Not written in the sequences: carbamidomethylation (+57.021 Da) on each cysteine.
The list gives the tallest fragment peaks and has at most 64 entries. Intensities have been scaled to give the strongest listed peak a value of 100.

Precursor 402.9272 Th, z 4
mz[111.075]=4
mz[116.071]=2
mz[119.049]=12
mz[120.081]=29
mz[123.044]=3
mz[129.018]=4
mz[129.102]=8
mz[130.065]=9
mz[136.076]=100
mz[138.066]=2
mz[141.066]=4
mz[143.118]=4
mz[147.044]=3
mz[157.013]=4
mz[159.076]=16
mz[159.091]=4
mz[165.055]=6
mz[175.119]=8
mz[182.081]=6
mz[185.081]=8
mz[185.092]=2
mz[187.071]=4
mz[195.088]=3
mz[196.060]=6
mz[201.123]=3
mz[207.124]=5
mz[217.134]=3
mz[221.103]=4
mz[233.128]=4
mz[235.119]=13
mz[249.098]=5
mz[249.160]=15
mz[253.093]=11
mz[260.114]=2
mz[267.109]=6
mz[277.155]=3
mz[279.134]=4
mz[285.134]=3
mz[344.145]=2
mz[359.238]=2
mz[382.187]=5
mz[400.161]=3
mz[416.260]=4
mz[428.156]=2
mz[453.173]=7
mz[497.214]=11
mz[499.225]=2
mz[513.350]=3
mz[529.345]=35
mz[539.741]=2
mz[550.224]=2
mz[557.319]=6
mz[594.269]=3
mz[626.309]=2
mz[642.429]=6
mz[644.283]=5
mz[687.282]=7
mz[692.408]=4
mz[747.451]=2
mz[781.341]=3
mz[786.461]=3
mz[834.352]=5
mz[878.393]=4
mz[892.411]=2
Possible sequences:
  DAEHPHFPFHDPY, probability 0.99
Mods: none | Chemical formula: C76H93N19O21 | Precursor mass error: +0.2 ppm | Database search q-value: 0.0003 | From protein: alcohol dehydrogenase (NADP(+)) (akr1a1a, A0A8P4KB92) | Neutral mass: 1607.680 Da
Peak assignments: 120.081 (F immonium); 136.076 (Y immonium); 159.076 (a2); 182.081 (y1); 187.071 (b2); 279.134 (y2); 344.145 (b6^2+); 382.187 (int. PHF); 400.161 (int. FHD); 453.173 (b4); 497.214 (int. PFHD); 539.741 (b9^2+); 550.224 (b5); 594.269 (int. PFHDP); 626.309 (int. PHFPF); 687.282 (b6); 834.352 (b7)

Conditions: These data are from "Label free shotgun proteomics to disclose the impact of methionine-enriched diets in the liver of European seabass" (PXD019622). Biological source: Dicentrarchus labrax. Sample conditions: material: liver; time: 85 days of feeding. Protein digestion was performed with trypsin. Instrument used: Q Exactive.